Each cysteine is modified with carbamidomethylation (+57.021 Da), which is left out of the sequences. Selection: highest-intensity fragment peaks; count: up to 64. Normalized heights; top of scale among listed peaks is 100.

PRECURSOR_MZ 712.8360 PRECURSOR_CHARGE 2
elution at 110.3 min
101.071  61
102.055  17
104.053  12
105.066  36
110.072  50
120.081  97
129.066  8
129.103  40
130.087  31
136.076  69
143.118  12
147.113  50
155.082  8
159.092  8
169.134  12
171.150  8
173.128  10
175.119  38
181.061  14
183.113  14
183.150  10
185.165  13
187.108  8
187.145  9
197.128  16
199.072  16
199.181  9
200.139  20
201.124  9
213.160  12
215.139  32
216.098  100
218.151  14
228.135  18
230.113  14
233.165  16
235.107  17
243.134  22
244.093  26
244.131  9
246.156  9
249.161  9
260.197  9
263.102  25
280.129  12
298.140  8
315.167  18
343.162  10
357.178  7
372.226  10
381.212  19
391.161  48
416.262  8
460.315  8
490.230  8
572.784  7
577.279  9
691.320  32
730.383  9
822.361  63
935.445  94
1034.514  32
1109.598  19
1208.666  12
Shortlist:
  FDQVLMN(deam)CGLAR (very likely)
PTMs: deamidation on N7
Calculated monoisotopic mass: 1423.6588 Da
Precursor error: -1.0 ppm
Explained intensity: 38%
Bonds covered: 8 of 11
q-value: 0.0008
Protein match: KH domain-containing protein akap-1 (akap-1, Q09285)
Precursor neutral mass: 1423.657 Da
Annotated peaks: 101.07 = imm. Q; 104.05 = imm. M; 120.08 = imm. F; 175.12 = y1; 235.11 = a2; 246.16 = y2; 263.10 = b2; 343.16 = int DQV; 391.16 = b3; 416.26 = y4; 490.23 = b4; 691.32 = y6; 822.36 = y7; 935.45 = y8; 1034.51 = y9

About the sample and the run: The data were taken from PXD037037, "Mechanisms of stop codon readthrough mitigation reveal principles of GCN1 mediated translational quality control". The study's record names Caenorhabditis elegans and Homo sapiens. Cleaved with trypsin. MS instrument: Q Exactive HF | fragmentation: HCD.